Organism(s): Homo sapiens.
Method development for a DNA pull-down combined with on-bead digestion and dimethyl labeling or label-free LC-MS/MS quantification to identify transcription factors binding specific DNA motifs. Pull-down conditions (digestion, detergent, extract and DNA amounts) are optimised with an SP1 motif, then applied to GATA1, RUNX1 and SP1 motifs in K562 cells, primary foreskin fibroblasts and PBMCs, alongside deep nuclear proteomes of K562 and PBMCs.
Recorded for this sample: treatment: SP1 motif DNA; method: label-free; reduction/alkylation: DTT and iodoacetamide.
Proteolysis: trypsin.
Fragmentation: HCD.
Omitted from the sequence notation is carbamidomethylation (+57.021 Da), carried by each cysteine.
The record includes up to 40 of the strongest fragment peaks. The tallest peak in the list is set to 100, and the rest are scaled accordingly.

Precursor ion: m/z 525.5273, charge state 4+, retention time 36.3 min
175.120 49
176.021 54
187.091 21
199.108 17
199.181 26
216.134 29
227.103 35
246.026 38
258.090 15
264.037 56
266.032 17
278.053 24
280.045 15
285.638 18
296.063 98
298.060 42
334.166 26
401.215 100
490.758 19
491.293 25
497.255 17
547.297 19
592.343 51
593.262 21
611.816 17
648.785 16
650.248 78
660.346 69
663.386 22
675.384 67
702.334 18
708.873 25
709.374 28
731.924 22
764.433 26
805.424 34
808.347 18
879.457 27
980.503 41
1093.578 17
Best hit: IPCKSPPPELTDTATSTKR
Assignment confidence: secure
Molecular formula: C89H151N25O31S; Theoretical neutral mass: 2098.0729 Da; Matched intensity: 33%; Backbone bonds with an ion: 12 of 18; Source protein: Proliferation marker protein Ki-67 (MKI67, P46013); Location: 2584-2602; Observed mass: 2098.080 Da; Order taken from the database: P2-P6, S16-K18
Peak identities: 175.120 = y(1), 491.293 = y(4), 592.343 = y(5), 663.386 = y(6), 764.433 = y(7), 879.457 = y(8), 980.503 = y(9), 490.758 = y(9)++, 1093.578 = y(10), 547.297 = y(10)++, 611.816 = y(11)++, 660.346 = y(12)++, 708.873 = y(13)++, 497.255 = y(18)++++, 709.374 = y(13)++ M+1